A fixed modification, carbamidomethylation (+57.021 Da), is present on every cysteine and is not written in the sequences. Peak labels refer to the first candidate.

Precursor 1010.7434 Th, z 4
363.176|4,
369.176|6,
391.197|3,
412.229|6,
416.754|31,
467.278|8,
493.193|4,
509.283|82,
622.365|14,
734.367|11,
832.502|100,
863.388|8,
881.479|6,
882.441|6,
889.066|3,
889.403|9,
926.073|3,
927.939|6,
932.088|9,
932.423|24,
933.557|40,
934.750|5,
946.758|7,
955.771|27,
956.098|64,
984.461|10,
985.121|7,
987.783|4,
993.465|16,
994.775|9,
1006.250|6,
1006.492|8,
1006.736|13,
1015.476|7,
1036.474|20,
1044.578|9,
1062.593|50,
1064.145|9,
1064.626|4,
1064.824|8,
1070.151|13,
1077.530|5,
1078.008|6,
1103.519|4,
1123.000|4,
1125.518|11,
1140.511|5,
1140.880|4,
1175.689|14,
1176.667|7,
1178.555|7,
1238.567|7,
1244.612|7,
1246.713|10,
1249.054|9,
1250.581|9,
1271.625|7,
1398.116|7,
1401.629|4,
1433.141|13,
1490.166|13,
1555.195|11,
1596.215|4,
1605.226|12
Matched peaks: y3 +HQK (412.229) | y4 +P (509.283) | y5 +L (622.365) | y7 +PL (832.502) | y7++ (416.754) | y8 +T (933.557) | y8++ (467.278) | y9 +E (1062.593) | y10 +I (1175.689) | y11 +A (1246.713) | b4 (493.193) | b6 +KL (734.367) | b9 +FED (1125.518) | b14++ (863.388) | b20++ (1249.054) | b22+++ +PA (889.066) | b23+++ +E (932.088) | b24++ +A (1433.141) | b24+++ (955.771) | b25+++ +I (993.465) | b26+++ +E (1036.474) | b27+++ +T (1070.151) | y9-H2O (1044.578) | b27-NH3++ (1596.215) | prec-H2O++++ (1006.250) | prec-NH3++++ (1006.492) | internal PHQ (363.176) | internal PAEA (369.176) | internal FDK (391.197) | b22+++ iso1 (889.403) | b23+++ iso1 (932.423) | b24+++ iso1 (956.098) | prec-NH3++++ iso1 (1006.736)
Best match: TEFDKLFEDLKEDDKTHEM(ox)EPAEAIETPLLPHQK
How sure: high
Competing matches: n/a
Mods: oxidation on M19 | Monoisotopic mass: 4038.9408 Da | Cleavages seen: 14 of 33 | Taxon: Homo sapiens | Neutral mass: 4038.944 Da

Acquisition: The sample was obtained from Homo sapiens. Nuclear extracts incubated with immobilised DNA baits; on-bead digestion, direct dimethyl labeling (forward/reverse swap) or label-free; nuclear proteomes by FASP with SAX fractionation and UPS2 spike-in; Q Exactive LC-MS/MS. The peptides come from proteins digested with trypsin. Fragment ions were generated by HCD.